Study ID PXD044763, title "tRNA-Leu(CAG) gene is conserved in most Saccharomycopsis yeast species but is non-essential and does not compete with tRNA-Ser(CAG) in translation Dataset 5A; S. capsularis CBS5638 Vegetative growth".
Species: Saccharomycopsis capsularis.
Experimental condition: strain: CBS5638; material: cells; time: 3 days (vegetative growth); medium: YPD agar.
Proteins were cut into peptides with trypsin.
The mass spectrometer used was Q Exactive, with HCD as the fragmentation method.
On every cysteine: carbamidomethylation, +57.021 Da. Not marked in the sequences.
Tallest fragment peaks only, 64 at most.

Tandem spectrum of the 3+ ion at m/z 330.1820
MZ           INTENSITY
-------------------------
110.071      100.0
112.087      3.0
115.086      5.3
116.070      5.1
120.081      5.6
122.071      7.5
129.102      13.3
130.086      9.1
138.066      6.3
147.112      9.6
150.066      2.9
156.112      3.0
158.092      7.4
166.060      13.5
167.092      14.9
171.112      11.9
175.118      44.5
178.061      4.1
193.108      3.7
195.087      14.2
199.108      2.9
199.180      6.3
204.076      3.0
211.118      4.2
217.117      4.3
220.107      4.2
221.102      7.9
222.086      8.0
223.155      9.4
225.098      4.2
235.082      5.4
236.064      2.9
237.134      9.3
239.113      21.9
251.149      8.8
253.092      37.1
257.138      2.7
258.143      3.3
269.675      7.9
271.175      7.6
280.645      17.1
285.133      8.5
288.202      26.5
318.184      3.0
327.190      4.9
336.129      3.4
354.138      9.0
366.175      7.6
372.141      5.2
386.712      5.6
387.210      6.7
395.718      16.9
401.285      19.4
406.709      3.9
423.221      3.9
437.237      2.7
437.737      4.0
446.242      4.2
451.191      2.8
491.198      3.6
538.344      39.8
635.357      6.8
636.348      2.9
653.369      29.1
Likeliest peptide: PTHDHIIR (confidence 0.99)
Modified residues: none | Chemical formula: C43H69N15O12 | Matched intensity: 68% | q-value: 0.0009 | Neutral mass: 987.524 Da
Interpreted peaks: {"110.07": "imm(H)", "175.12": "y1", "538.34": "y4", "253.09": "int. HD", "653.37": "y5", "288.20": "y2", "239.11": "int. TH", "401.29": "y3", "395.72": "y6^2+", "171.11": "a2", "223.16": "int. HI-28", "354.14": "int. THD", "251.15": "int. HI", "221.10": "int. TH-18", "269.68": "y4^2+", "271.18": "y2-17", "366.18": "int. DHI", "158.09": "y1-17", "635.36": "y5-18", "386.71": "y6-18^2+", "327.19": "y5^2+", "225.10": "int. HD-28", "446.24": "y7^2+", "211.12": "int. TH-28", "491.20": "int. THDH", "336.13": "int. THD-18", "112.09": "imm(R-17)", "318.18": "y5-18^2+", "636.35": "y5-17", "199.11": "b2", "451.19": "b4", "437.24": "y7-18^2+"}